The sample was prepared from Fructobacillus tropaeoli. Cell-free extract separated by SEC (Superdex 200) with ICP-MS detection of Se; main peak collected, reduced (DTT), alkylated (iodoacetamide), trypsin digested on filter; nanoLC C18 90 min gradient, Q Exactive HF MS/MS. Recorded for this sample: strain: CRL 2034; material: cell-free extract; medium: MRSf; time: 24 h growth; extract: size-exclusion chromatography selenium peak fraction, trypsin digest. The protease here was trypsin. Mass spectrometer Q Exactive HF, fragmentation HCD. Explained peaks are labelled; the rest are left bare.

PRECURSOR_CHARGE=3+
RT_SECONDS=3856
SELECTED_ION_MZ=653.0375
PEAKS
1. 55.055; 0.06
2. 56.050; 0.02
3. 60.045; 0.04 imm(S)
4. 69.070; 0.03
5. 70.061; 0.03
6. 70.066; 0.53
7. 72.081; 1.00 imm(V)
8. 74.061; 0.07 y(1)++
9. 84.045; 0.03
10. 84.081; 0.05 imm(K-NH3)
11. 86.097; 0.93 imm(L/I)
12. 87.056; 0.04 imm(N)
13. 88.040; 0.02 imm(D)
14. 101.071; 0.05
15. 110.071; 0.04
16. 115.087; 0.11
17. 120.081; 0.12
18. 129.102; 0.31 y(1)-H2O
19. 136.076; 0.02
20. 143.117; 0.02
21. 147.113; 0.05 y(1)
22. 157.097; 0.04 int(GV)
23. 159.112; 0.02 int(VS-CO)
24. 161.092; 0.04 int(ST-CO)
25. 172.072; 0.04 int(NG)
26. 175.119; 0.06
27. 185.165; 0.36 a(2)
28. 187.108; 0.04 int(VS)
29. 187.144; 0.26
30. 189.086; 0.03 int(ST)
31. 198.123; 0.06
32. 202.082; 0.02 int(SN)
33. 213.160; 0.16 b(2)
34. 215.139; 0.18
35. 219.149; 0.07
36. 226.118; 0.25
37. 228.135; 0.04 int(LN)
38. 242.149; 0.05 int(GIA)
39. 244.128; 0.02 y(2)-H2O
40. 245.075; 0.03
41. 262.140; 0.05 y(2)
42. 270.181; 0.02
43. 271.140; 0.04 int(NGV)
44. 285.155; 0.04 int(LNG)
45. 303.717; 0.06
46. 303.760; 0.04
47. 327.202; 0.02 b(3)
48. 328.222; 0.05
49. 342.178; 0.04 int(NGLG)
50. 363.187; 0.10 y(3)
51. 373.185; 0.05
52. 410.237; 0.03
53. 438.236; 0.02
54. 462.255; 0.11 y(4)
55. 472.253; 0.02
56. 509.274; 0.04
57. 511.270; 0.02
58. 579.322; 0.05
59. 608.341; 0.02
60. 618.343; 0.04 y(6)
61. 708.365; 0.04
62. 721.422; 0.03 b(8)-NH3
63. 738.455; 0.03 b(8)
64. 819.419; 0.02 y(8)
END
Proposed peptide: VLNGLGIAIVSTSNGVVTDK - highly likely
Modified residues: none
Monoisotopic mass: 1956.0892 Da
Share of listed intensity explained: 61%
Bond coverage: 9 of 19
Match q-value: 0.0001
Organism: Fructobacillus tropaeoli
Neutral mass: 1956.091 Da
Order not shown by the fragments: V1-L2, G4-A8, I9-T12, S13-N14, G15-V16